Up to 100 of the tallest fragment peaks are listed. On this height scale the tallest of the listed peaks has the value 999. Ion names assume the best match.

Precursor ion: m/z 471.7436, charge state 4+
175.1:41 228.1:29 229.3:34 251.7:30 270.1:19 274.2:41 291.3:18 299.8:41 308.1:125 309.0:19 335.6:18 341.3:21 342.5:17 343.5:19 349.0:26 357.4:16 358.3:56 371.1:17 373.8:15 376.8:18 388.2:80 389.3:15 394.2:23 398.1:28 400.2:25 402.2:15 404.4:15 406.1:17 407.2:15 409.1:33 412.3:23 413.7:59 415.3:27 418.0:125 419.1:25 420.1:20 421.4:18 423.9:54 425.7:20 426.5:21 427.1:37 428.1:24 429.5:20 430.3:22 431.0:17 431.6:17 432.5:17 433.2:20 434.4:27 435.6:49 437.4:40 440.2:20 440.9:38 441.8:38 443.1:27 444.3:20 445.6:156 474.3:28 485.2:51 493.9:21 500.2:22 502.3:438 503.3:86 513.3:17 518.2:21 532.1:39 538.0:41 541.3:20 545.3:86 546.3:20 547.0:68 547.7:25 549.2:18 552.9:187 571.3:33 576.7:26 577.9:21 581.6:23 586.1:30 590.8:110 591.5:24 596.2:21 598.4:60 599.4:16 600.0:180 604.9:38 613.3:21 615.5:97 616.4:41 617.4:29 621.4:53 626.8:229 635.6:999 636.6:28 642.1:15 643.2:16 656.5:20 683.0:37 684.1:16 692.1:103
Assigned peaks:
- y1, 175.1
- b2, 229.3
- y2, 274.2
- y5 2+, 308.1
- y3, 388.2
- y3 isotope, 389.3
- y4, 502.3
- y4 isotope, 503.3
- b5, 541.3
- y15 3+, 552.9
- b11-H2O 2+, 590.8
- b11 2+, 600.0
- y5, 615.5
- y5 isotope, 616.4
- b12 2+, 635.6
- b13 2+, 692.1
Top candidate: VESPQGLRDDTALNNVR - 0.99
Modifications: none
Chemical formula: C77H130N26O29
Monoisotopic mass: 1882.9497 Da
Error: -2.3 ppm
Source protein: Vitelline membrane outer layer protein 1 (VMO1, P41366)
Residues: 162-178
Organism: Gallus gallus
Precursor neutral mass: 1882.945 Da
Residues whose order the peaks leave open: V1-E2, S3-Q5, G6-T11

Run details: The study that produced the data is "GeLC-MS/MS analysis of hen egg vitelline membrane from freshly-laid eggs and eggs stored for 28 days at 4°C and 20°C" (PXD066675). Species: Gallus gallus. The study asks how the proteome of the hen egg vitelline membrane changes during 28 days of egg storage at 4 °C and at 20 °C. Membranes from freshly laid eggs and from stored eggs were pooled (six pools of four eggs per condition) and analysed by label-free GeLC-MS/MS in technical triplicate. Conditions of this sample: strain: Lohmann Tradition laying hens; material: egg vitelline membrane; time: 28 days storage; treatment: storage at 4 °C. The enzyme used for digestion was trypsin. Recorded on LTQ Orbitrap Velos. Fragment m/z values are accurate only to about 0.5.